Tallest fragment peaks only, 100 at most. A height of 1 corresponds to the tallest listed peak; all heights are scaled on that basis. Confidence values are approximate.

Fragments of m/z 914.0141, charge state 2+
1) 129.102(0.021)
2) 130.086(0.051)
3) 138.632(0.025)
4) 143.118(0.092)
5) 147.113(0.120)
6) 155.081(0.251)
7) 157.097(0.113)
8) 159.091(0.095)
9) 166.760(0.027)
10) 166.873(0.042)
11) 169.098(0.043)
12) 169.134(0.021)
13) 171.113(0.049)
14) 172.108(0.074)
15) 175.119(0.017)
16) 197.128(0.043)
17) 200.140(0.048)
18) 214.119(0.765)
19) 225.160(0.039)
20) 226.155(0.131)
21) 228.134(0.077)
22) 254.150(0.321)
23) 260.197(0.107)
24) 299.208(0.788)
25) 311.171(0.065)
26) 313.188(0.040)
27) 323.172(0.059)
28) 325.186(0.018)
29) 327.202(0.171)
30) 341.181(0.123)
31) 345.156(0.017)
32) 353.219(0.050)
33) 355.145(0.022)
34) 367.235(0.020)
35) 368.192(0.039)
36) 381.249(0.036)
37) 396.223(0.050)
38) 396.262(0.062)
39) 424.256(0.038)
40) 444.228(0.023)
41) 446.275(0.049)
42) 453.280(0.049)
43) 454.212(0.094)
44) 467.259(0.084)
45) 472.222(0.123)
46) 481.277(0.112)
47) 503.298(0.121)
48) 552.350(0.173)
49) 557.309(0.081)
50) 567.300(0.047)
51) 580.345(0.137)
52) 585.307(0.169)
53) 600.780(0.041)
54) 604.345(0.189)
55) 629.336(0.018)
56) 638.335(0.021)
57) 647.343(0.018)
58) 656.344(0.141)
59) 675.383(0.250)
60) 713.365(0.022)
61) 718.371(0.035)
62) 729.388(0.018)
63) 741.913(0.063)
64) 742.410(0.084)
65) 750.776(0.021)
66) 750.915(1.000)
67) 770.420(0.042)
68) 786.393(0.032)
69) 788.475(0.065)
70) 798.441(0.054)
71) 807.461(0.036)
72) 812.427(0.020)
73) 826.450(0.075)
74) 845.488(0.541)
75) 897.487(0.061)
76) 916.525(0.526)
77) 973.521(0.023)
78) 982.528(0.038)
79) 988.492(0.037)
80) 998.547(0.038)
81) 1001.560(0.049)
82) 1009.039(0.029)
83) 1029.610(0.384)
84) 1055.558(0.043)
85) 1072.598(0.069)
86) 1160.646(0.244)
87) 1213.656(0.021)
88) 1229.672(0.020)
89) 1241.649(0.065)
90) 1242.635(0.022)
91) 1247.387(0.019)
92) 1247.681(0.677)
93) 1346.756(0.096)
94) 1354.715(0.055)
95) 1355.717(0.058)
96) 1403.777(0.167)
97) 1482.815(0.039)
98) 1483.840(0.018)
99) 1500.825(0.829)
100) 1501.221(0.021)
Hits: {"VGGLPGVSMLAGLATGWIK": "99%"}
Mods: none
Molecular formula: C84H139N21O22S
Cleavages seen: 16 of 18
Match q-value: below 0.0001
Measured neutral mass: 1826.014 Da
Fragment ions:
129.102: a2
130.086: y1-NH3
143.118: int GL-CO
147.113: y1
155.081: int PG
157.097: b2
159.091: imm W
171.113: int GL
214.119: b3
228.134: int GGL
254.150: int PGV
260.197: y2
299.208: a4
313.188: int AGLA
325.186: int GGLP
327.202: b4
341.181: int PGVS
345.156: int TGW
367.235: int LPGV
396.262: a5
424.256: b5
446.275: y3
453.280: a6
472.222: int PGVSM
481.277: b6
503.298: y4
552.350: a7
580.345: b7
585.307: int PGVSML
604.345: y5
675.383: y6
741.913: y15-H2O 2+
742.410: y15-NH3 2+
750.915: y15 2+
807.461: y16 2+
845.488: y8
916.525: y9
1029.610: y10
1160.646: y11
1229.672: y12-H2O
1247.681: y12
1346.756: y13
1403.777: y14
1482.815: y15-H2O
1500.825: y15

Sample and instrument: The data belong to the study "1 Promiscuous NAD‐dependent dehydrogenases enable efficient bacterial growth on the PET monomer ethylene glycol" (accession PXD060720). organism=Paracoccus denitrificans SD1. Sample conditions: material: cells. The enzyme used for digestion was trypsin. Setup: Orbitrap Exploris 480, HCD.